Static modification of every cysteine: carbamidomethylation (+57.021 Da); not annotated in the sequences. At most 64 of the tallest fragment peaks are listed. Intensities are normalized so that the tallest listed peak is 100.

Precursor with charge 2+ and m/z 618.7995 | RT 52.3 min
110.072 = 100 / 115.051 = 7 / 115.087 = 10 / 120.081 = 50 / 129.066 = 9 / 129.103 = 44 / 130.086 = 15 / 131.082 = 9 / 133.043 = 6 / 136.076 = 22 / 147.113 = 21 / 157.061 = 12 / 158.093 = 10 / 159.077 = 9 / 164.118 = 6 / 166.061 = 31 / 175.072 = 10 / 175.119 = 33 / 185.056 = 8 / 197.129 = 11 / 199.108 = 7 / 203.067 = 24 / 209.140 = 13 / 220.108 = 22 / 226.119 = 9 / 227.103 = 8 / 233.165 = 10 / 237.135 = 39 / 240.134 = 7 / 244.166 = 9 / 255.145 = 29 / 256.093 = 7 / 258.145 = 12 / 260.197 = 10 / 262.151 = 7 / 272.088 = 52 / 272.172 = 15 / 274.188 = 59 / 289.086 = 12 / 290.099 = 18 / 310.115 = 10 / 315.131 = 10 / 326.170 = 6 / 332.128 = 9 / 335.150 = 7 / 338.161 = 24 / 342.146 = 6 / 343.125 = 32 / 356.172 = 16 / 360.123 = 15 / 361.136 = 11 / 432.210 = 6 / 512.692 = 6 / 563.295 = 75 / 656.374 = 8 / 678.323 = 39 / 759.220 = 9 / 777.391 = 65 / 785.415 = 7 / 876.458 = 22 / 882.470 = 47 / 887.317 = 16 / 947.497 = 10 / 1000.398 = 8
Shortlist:
#1 SDSAVVDGSFPR [99%]
Bond coverage: 8 of 11; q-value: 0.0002; Precursor neutral mass: 1235.584 Da
Peak identities:
175.12 y1
272.17 y2
563.30 y5
678.32 y6
777.39 y7
876.46 y8
947.50 y9
203.07 b2
290.10 b3
361.14 b4
158.09 y1-NH3
255.15 y2-NH3
185.06 b2-H2O
272.09 b3-H2O
343.13 b4-H2O
175.07 a2
131.08 int(SA-CO)
159.08 int(SA)
240.13 int(SAV-H2O)
258.15 int(SAV)
120.08 F immonium

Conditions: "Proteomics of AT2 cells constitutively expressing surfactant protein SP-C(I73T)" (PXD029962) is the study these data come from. Species: Mus musculus. Sample details: strain: C57BL/6J; material: isolated lung alveolar type 2 cells; genotype: wild type (WT/CreERT). Digestion was done with trypsin. Fragmentation by HCD; spectra measured on Q Exactive HF.